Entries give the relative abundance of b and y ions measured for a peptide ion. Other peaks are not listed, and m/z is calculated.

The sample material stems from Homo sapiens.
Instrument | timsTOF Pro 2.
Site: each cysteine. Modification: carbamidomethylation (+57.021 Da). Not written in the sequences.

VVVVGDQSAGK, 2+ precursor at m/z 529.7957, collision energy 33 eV
199.144=179 "b2"; 275.171=1000 "y3";
298.213=283 "b3"; 362.203=958 "y4";
490.262=392 "y5"; 605.289=467 "y6";
662.310=816 "y7"; 761.379=788 "y8";
860.447=651 "y9"; 959.516=311 "y10"

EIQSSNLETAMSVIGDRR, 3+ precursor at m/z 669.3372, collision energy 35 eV
243.134=162 "b2"; 252.138=76 "y4 2+";
331.220=266 "y2"; 358.214=213 "y6 2+";
371.193=178 "b3"; 446.247=115 "y3";
458.225=81 "b4"; 467.250=208 "y8 2+";
502.769=330 "y9 2+"; 503.268=155 "y4";
545.257=44 "b5"; 553.293=314 "y10 2+";
616.353=125 "y5"; 617.814=566 "y11 2+";
659.299=132 "b6"; 674.356=125 "y12 2+";
715.421=155 "y6"; 731.378=141 "y13 2+";
774.894=326 "y14 2+"; 802.453=125 "y7";
818.410=1000 "y15 2+"; 882.439=372 "y16 2+";
916.446=60 "b17 2+"; 933.493=88 "y8";
938.981=178 "y17 2+"; 1004.531=206 "y9";
1105.578=51 "y10"; 1390.652=178 "b13"

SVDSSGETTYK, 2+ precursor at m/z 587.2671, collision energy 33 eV
302.135=468 "b3"; 512.271=117 "y4";
641.314=500 "y5"; 698.336=1000 "y6";
785.368=766 "y7"; 872.400=553 "y8";
987.427=436 "y9"

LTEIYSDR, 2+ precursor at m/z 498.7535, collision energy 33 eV
215.139=403 "b2"; 377.178=442 "y3";
540.241=760 "y4"; 653.325=1000 "y5";
782.368=209 "y6"; 883.416=403 "y7"

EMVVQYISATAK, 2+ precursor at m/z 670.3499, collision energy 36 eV
261.090=533 "b2"; 319.198=611 "y3";
360.159=1000 "b3"; 390.235=389 "y4";
477.267=944 "y5"; 587.286=300 "b5";
590.351=400 "y6"; 750.349=411 "b6";
753.414=544 "y7"; 881.473=122 "y8";
980.541=100 "y9"; 1079.609=100 "y10"

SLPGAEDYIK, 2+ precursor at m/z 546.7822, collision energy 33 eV
423.260=735 "y3"; 538.287=162 "y4";
667.330=794 "y5"; 738.367=912 "y6";
795.388=1000 "y7"; 892.441=868 "y8"